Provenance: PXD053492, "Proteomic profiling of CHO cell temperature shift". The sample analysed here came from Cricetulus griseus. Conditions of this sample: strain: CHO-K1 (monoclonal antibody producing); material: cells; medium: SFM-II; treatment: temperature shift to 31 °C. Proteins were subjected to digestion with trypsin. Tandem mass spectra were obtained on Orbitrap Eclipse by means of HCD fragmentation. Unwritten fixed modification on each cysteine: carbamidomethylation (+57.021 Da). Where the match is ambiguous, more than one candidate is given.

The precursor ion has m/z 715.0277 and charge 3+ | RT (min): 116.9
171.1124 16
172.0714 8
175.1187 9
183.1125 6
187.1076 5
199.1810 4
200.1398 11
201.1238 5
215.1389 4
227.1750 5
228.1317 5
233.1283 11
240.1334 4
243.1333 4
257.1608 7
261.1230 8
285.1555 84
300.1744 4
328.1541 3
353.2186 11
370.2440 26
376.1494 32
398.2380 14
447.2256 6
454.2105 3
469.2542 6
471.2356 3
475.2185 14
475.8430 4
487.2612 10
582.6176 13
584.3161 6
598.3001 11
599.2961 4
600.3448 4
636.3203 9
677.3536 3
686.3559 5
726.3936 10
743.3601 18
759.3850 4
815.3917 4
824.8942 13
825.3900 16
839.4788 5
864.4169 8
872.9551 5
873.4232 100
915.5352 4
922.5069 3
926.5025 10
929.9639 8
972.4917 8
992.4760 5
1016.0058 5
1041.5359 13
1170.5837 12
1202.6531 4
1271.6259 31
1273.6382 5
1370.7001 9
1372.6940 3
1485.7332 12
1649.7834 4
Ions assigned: 175.1187 y1 +R | 469.2542 y3 +FF | 598.3001 y4 +E | 726.3936 y5 +K | 839.4788 y6 +I | 926.5025 y7 +S | 1041.5359 y8 +D | 1170.5837 y9 +E | 1271.6259 y10 +T | 636.3203 y10(2+) | 1370.7001 y11 +V | 1485.7332 y12 +D | 743.3601 y12(2+) | 824.8942 y13(2+) +Y | 873.4232 y14(2+) +P | 929.9639 y15(2+) +L | 171.1124 b2 +LG | 285.1555 b3 +N | 398.2380 b4 +L | 864.4169 y14-H2O(2+) | 257.1608 a3 | 370.2440 a4 | 172.0714 int(GN) | 183.1125 int(VT-H2O) | 201.1238 int(VT) | 233.1283 int(PY-CO) | 261.1230 int(PY) | 376.1494 int(PYD) | 475.2185 int(PYDV) | 825.3900 y13(2+)+i
Best candidate: LGNLPYDVTEDSIKEFFR
Confidence: 99%
Chemical formula: C98H147N23O31
Calculated monoisotopic mass: 2142.0633 Da
Precursor mass error: -1.0 ppm
Share of listed intensity explained: 75%
Bond coverage: 15 of 17
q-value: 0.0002
Organism: Cricetulus griseus
Measured neutral mass: 2142.061 Da
Cleavage: one end was not made by the enzyme